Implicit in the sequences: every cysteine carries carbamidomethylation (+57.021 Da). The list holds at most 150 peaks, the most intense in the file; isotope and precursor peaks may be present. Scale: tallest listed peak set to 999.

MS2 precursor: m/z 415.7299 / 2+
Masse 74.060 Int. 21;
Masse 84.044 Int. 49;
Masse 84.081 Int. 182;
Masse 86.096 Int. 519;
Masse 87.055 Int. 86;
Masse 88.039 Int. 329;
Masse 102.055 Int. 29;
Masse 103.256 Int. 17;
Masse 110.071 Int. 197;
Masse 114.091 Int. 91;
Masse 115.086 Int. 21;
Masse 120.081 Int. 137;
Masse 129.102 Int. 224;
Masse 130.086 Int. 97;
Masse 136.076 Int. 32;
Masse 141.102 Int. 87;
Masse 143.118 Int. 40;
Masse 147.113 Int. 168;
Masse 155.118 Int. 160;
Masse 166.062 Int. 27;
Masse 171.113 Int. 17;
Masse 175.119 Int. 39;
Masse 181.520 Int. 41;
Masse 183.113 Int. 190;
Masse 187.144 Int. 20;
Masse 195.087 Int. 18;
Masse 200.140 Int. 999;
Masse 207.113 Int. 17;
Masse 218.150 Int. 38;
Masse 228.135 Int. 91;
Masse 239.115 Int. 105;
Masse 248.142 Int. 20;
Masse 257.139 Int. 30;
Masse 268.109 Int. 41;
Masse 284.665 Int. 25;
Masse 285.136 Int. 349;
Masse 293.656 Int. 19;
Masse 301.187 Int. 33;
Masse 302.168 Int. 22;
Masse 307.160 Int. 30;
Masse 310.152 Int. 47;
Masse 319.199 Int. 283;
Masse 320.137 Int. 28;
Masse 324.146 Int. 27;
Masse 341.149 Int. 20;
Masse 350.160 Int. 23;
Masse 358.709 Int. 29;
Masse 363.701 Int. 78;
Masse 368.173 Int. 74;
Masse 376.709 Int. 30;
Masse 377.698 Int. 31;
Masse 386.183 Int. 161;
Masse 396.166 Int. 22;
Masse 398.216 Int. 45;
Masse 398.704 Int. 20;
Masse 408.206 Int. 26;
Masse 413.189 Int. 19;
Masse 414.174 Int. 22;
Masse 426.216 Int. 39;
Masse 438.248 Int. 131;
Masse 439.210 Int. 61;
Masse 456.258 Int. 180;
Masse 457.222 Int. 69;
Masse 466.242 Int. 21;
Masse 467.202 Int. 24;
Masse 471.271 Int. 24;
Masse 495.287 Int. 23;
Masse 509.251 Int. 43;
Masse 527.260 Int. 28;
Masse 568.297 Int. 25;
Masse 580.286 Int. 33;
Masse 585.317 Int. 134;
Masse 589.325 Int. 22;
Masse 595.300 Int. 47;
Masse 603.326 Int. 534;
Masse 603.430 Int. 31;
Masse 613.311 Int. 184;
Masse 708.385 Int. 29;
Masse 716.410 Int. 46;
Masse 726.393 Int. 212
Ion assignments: Imm-T = 74.060, Imm-K-NH3 = 84.081, Imm-L/I = 86.096, a1 = 87.055, Imm-H = 110.071, Imm-F = 120.081, y1-H2O = 129.102, y1-NH3 = 130.086, y1 = 147.113, a2 = 200.140, y2 = 218.150, b2 = 228.135, internal HT = 239.115, internal FH-CO = 257.139, internal FH = 285.136, y5-NH3^2 = 293.656, y3-H2O = 301.187, y5^2 = 302.168, b5^2 = 307.160, internal HTA = 310.152, y3 = 319.199, y6^2 = 358.709, internal FHT-H2O = 368.173, internal FHT = 386.183, internal IFH = 398.216, y4-H2O = 438.248, y4 = 456.258, internal FHTA = 457.222, y5-H2O = 585.317, b5-H2O = 595.300, y5 = 603.326, b5 = 613.311, y6 = 716.410
Shortlist:
- NIFHTAK (99%)
Elemental formula: C38H59N11O10
Theoretical neutral mass: 829.4446 Da
Intensity explained: 70%
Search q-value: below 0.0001
Protein match: Splicing factor SF2 (SF2, S8FCU4)
Location: 191-197
Species: Toxoplasma gondii
Neutral mass: 829.445 Da

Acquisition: Organism of origin: Toxoplasma gondii ME49. The sample: strain: ME49; extract: in-gel tryptic digest. Protease: trypsin. The spectra were recorded on Orbitrap Eclipse.